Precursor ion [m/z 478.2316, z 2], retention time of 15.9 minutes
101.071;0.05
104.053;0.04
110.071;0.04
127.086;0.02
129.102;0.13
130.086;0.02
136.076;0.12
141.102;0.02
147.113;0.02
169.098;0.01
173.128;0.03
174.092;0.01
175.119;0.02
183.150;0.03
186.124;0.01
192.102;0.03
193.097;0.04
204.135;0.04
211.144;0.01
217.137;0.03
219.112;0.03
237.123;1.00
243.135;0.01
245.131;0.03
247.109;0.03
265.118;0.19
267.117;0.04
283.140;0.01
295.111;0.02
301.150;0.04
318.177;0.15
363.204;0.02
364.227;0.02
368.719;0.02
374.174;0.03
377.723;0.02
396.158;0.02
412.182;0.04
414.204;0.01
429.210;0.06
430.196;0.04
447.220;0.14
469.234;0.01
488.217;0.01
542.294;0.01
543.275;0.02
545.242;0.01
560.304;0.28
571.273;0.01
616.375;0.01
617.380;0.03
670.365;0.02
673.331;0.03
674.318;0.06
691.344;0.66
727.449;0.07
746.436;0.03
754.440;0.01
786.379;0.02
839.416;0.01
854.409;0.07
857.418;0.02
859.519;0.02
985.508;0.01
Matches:
1. TYMLENGK	0.99
Calculated mass: 954.4481 Da
Bonds covered: 7 of 7
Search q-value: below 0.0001
Organism: Akkermansia muciniphila
Order not shown by the fragments: none
Identified fragments: 147.113: y1, 204.135: y2, 318.177: y3, 447.220: y4, 560.304: y5, 691.344: y6, 854.409: y7, 265.118: b2, 396.158: b3, 129.102: y1-H2O, 130.086: y1-NH3, 186.124: y2-H2O, 301.150: y3-NH3, 429.210: y4-H2O, 430.196: y4-NH3, 542.294: y5-H2O, 543.275: y5-NH3, 673.331: y6-H2O, 674.318: y6-NH3, 247.109: b2-H2O, 237.123: a2, 217.137: internal-ML-CO, 243.135: internal-LE, 245.131: internal-ML, 267.117: internal-YM-CO, 295.111: internal-YM, 374.174: internal-MLE, 488.217: internal-MLEN, 104.053: immonium M, 136.076: immonium Y

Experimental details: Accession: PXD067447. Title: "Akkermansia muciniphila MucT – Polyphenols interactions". organism=Akkermansia muciniphila ATCC BAA-835. Experimental condition: strain: MucT (ATCC BAA-835); material: cells; medium: basal medium; treatment: vehicle control; time: 21 h. The peptides come from proteins digested with trypsin. These are HCD spectra acquired on Orbitrap Exploris 480.